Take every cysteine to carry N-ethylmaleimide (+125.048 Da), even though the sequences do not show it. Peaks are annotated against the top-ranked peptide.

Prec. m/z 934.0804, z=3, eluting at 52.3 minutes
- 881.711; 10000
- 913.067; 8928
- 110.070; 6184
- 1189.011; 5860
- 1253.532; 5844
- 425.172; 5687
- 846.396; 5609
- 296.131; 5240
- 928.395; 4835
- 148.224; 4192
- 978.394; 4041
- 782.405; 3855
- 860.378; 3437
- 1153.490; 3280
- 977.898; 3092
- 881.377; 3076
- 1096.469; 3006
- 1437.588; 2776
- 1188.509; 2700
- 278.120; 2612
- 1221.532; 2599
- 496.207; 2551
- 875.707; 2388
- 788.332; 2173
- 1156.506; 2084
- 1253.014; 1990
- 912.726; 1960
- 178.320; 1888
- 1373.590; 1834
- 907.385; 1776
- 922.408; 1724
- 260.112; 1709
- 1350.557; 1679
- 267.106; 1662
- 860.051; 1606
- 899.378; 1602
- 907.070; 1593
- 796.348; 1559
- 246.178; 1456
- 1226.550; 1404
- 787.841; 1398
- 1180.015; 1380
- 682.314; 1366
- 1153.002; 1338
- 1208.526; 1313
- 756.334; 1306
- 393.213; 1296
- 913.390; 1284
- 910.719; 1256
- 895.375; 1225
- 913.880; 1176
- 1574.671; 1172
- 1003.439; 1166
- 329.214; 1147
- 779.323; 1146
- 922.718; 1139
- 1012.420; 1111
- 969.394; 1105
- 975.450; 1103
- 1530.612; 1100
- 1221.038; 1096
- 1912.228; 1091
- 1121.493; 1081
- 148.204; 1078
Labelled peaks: {"246.18": "y2+", "393.21": "y3+", "846.40": "y7+", "975.45": "y8+", "1350.56": "y10+", "1437.59": "y11+", "1574.67": "y12+", "787.84": "y12++", "1153.00": "y19++", "1188.51": "y20++", "881.38": "y22+++", "296.13": "b3+", "425.17": "b4+", "496.21": "b5+", "796.35": "b8+", "1012.42": "b10+", "1226.55": "b12+", "682.31": "b13++", "913.39": "b16++", "977.90": "b17++", "329.21": "y3-CH4SO+", "782.41": "y7-CH4SO+", "1180.02": "y20-NH3++", "278.12": "b3-H2O+", "779.32": "b8-NH3+", "1208.53": "b12-H2O+", "969.39": "b17-NH3++", "928.40": "precursor-NH3+++", "110.07": "H immonium", "978.39": "b17++ 13C", "1189.01": "y20++ 13C"}
Possible identities:
1) ASHEANSVSELTHSCFEPNNQM[Oxidation]VK	firm
Mods: oxidation on M22; Formula: C116H178N34O43S2; Bonds covered: 13 of 23; Neutral mass: 2799.219 Da; Residues whose order the peaks leave open: A1-S2, N6-V8, S9-E10, L11-T12, C15-F16, P18-Q21, V23-K24

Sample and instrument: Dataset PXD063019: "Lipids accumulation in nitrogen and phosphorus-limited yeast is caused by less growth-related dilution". The study covers Yarrowia lipolytica and Rhodotorula toruloides. Conditions of this sample: strain: IFO0880; material: cells; method: label-free data-dependent acquisition, Orbitrap Fusion Lumos. Proteins were digested with trypsin. Fragment ions were generated by HCD.